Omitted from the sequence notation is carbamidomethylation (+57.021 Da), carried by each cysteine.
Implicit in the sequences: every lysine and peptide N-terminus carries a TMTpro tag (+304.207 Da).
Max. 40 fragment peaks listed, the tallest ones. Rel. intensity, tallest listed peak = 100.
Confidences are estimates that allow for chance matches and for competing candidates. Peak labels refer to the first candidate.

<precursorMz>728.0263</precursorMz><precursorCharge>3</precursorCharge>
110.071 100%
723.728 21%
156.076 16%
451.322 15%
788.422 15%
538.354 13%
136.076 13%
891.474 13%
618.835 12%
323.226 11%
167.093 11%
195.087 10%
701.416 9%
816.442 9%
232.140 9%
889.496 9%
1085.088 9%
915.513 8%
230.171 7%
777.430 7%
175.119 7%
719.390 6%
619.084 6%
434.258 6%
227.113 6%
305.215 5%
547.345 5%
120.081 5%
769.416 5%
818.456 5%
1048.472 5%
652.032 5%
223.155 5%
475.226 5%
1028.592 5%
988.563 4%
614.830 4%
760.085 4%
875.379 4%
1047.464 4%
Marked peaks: 175.12 -> y1 | 232.14 -> y2 | 305.22 -> intact tag | 434.26 -> b1 | 475.23 -> y4 | 547.35 -> b2 | 777.43 -> b4 | 875.38 -> y8 | 891.47 -> b5 | 1047.46 -> y10 | 1048.47 -> y10 13C
Shortlist:
1) EITENLMATGDLDQDGR (confidence 0.90)
Molecular formula: C83[13C]7H149N23[15N]2O35S; Intensity explained: 17%; Protein match: Plastin-2 (LCP1, P13796); Position in protein: 52-68; Species: Homo sapiens; Precursor neutral mass: 2181.057 Da; Stretches of unproven order: T3-E4, L6-M7, A8-T9, G10-D13, Q14-D15

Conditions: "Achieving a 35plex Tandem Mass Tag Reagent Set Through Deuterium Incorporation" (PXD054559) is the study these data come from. Source species: Homo sapiens. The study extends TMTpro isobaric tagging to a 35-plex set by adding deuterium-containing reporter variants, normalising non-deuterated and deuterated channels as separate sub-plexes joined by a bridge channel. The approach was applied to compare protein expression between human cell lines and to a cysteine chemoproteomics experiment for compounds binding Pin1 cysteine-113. Recorded for this sample: material: cells. For digestion, trypsin was used. The experiment used HCD for fragmentation.